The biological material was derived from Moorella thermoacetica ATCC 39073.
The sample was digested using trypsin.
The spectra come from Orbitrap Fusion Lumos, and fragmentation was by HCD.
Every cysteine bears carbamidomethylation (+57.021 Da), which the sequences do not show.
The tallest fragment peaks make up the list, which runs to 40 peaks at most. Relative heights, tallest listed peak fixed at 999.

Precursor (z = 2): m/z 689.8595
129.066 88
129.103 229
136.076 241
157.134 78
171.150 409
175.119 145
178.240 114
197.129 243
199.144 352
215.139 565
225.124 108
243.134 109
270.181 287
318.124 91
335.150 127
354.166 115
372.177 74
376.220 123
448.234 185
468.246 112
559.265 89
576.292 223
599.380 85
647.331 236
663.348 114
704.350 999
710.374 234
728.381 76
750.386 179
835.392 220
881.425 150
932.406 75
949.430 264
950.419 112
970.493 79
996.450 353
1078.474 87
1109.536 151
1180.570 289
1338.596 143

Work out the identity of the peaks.
376.220 = y4, 663.348 = y7, 750.386 = y8, 881.425 = y9, 996.450 = y10, 1109.536 = y11, 1180.570 = y12, 199.144 = b2, 270.181 = b3, 129.103 = y1-H2O, 171.150 = a2

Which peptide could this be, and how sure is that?
#1 VVALDMSGMVAGTK 0.99
Likely co-fragmented peptide: EIELKDPYENMGAQLCR, 3+, precursor 689.33. Ions: 175.119 = y1, 243.134 = b2, 335.150 = y2, 372.177 = b3, 448.234 = y3, 576.292 = y4, 647.331 = y5, 704.350 = y6, 728.381 = b6, 835.392 = y7, 949.430 = y8, 1078.474 = y9, 1338.596 = y11